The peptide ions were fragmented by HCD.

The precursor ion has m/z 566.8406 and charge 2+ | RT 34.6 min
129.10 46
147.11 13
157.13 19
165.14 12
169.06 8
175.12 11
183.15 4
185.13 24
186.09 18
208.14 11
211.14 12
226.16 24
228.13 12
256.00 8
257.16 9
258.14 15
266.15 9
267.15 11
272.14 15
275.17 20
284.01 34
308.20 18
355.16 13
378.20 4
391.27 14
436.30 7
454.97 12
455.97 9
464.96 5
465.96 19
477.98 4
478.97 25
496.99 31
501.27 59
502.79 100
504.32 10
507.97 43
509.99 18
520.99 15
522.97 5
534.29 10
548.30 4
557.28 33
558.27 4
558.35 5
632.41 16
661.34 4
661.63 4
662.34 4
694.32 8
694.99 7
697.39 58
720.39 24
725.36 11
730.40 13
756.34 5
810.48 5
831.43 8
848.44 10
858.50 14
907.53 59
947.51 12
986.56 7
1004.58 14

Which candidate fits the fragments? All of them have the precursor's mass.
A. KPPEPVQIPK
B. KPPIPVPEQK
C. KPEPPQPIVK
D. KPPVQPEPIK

B, namely KPPIPVPEQK. The matched b and y ions number 7 for A, 13 for B, 6 for C and 7 for D.

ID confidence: 99%
Labelled peaks: y1 at 147.11; y2 at 275.17; y4 at 501.27; y6 at 697.39; y7 at 810.48; y8 at 907.53; y9 at 1004.58; y9++ at 502.79; b2 at 226.16; b4 at 436.30; b6 at 632.41; b8 at 858.50; b9 at 986.56; y1-H2O at 129.10; y2-H2O at 257.16; y2-NH3 at 258.14; b2-H2O at 208.14; b6-NH3++ at 308.20; internal-PI-CO at 183.15; internal-PI at 211.14; internal-PEQ at 355.16; internal-PPIPV at 504.32